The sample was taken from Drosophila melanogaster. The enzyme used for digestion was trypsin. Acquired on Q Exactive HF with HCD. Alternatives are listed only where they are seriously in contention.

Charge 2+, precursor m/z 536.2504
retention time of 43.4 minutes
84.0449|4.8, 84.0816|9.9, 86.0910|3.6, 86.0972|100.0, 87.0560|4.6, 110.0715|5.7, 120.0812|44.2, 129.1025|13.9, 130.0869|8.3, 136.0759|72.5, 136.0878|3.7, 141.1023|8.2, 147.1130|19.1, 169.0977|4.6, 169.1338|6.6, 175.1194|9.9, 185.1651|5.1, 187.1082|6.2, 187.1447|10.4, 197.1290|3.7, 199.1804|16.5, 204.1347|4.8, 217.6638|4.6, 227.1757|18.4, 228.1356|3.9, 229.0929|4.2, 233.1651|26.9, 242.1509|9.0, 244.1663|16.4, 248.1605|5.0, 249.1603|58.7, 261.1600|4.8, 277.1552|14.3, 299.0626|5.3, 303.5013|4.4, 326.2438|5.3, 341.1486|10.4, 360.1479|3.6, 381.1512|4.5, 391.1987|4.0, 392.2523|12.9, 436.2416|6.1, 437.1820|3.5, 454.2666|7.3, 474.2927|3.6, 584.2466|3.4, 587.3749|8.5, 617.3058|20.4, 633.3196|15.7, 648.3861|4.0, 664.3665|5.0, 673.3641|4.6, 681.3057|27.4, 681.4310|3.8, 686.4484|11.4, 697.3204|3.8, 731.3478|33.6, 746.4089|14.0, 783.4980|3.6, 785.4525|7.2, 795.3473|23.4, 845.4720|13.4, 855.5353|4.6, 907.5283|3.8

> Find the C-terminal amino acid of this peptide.
The residue is arginine (R).

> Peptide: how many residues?
It has 8 residues.

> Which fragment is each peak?
175.1194  y1 +R
437.1820  y3 +M(ox)D
584.2466  y4 +F
681.3057  y5 +P
795.3473  y6 +N
277.1552  b2 +YI
391.1987  b3 +N
731.3478  y6-CH4SO
617.3058  b5-H2O
249.1603  a2
228.1356  int. IN
86.0972  imm L/I
87.0560  imm N
120.0812  imm F
136.0759  imm Y

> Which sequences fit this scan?
YINPFM(ox)DR - 0.99
Further peaks fit a co-eluting peptide: LLVIGESGVGK (2+, m/z 536.32): y1 147.1130, y2 204.1347, b2 227.1757, b3 326.2438, y7 633.3196, y8 746.4089, y9 845.4720